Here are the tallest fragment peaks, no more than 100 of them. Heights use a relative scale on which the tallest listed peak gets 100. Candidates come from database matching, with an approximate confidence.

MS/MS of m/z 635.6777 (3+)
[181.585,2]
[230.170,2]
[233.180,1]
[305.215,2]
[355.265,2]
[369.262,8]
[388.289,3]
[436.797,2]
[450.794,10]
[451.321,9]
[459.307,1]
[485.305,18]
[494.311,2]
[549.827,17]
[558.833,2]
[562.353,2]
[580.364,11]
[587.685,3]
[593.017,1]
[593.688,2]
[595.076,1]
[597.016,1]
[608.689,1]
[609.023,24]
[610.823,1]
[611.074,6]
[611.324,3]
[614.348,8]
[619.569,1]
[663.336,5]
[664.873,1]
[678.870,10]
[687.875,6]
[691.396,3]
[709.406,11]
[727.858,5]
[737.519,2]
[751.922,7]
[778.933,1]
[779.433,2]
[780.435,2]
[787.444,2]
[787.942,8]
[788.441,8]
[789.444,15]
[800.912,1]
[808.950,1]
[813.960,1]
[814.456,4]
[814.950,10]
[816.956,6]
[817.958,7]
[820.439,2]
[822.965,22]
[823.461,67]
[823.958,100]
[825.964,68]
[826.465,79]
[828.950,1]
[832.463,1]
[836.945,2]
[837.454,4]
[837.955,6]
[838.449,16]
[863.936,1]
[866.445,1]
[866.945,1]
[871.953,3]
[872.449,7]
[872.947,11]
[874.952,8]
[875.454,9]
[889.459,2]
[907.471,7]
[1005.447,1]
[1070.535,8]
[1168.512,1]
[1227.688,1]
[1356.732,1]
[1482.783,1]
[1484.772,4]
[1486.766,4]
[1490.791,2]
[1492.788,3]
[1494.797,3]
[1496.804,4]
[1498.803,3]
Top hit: (+304.21)-K(+304.21)YS(+79.97)EEEK(+304.21), probability 99%
Modified residues: a TMTpro tag on the N-terminus, a TMTpro tag on K1, phosphorylation on S3 and a TMTpro tag on K7
Elemental formula: C63[13C]21H137N12[15N]6O28P
Theoretical neutral mass: 1904.0114 Da
Explained intensity: 22%
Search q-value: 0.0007
Source protein: EF-hand calcium-binding domain-containing protein, putative (PF3D7_1025000, Q8IJF4)
Location: 602-608
Taxon: Plasmodium falciparum
Measured neutral mass: 1904.011 Da
Residues the ladder does not order: none
Assignments:
mz,ion
305.215,tag ion
369.262,b_1²⁺
450.794,b_2²⁺
451.321,y_1
485.305,b_3-H3PO4²⁺
549.827,b_4-H3PO4²⁺
562.353,y_2-H2O
580.364,y_2
614.348,b_5-H3PO4²⁺
663.336,b_5²⁺
678.870,b_6-H3PO4²⁺
691.396,y_3-H2O
709.406,y_3
727.858,b_6²⁺
737.519,b_1
820.439,y_4-H2O
838.449,y_4
907.471,y_5-H3PO4
1005.447,y_5
1070.535,y_6-H3PO4
1168.512,y_6
1227.688,b_5-H3PO4
1356.732,b_6-H3PO4

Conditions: Species of origin: Plasmodium falciparum 3D7. Conditions of this sample: strain: 3D7; material: schizonts; treatment: compound 2 for 2 h then washout for 15 min; extract: phosphopeptides (SMOAC TiO2 and Fe-NTA), high pH reversed-phase fraction; tmt mix: PKG-GFP control, pkg T695A and pkg T695E lines (rapamycin treated), 3 biological x 2 technical replicates; fraction: 4. The digest was prepared with trypsin. Instrument used: Orbitrap Eclipse. Fragmentation used: CID.